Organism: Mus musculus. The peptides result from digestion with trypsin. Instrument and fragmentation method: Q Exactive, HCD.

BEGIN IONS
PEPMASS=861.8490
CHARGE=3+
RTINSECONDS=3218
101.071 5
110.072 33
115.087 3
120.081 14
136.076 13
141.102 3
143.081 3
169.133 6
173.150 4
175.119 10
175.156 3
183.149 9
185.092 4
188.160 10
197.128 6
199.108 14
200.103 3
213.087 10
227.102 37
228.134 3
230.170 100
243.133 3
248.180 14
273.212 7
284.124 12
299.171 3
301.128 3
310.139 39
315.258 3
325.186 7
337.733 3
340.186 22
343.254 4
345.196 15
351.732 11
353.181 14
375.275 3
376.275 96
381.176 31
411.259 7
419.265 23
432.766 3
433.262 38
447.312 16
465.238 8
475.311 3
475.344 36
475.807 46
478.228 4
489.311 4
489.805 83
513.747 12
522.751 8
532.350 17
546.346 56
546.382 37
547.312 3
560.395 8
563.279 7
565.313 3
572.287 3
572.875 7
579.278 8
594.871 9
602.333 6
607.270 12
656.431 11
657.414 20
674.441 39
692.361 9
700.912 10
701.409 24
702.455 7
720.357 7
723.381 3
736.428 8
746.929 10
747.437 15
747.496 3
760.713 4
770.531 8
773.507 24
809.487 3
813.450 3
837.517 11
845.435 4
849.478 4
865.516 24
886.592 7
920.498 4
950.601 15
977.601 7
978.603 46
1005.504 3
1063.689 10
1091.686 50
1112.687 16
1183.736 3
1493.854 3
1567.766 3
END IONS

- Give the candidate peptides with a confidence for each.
    [TMT6plex]-DK[TMT6plex]YLLPPDAPELVQAVK[TMT6plex], probability 99%

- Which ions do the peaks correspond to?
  [(101.071, "Imm-Q"), (136.076, "Imm-Y"), (185.092, "int. PD-CO"), (199.108, "int. PE-CO"), (200.103, "int. QA"), (213.087, "int. PD"), (227.102, "int. PE"), (228.134, "int. VQ"), (230.170, "intact tag"), (243.133, "int. EL"), (284.124, "int. PDA"), (299.171, "int. VQA"), (310.139, "int. PPD"), (340.186, "int. PEL"), (345.196, "b1"), (351.732, "b2++"), (376.275, "y1"), (381.176, "int. PPDA"), (433.262, "b3++"), (475.344, "y2"), (478.228, "int. PPDAP"), (489.805, "b4++"), (546.346, "b5++"), (546.382, "y3"), (594.871, "b6++"), (607.270, "int. PPDAPE"), (656.431, "y4-H2O"), (657.414, "y4-NH3"), (674.441, "y4"), (700.912, "b8++"), (702.455, "b2"), (736.428, "b9++"), (746.929, "y12++"), (747.437, "y12++ M+1"), (747.496, "int. K[TMT6plex]YLL"), (773.507, "y5"), (837.517, "a3"), (849.478, "b11++"), (865.516, "b3"), (886.592, "y6"), (950.601, "a4"), (978.603, "b4"), (1063.689, "a5"), (1091.686, "b5"), (1112.687, "y8")]

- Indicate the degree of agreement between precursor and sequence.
  The deviation from the calculated m/z of 861.8503 is -1.6 ppm.

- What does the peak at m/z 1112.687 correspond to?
  mz=1112.687; ion=y8; description=the last 8 residues (PELVQAVK), charge 1+

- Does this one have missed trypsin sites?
  1, namely after K2.

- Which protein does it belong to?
  Nebulin (Neb, A0A571BF58), residues 176 to 192 (shared; other genes: 1).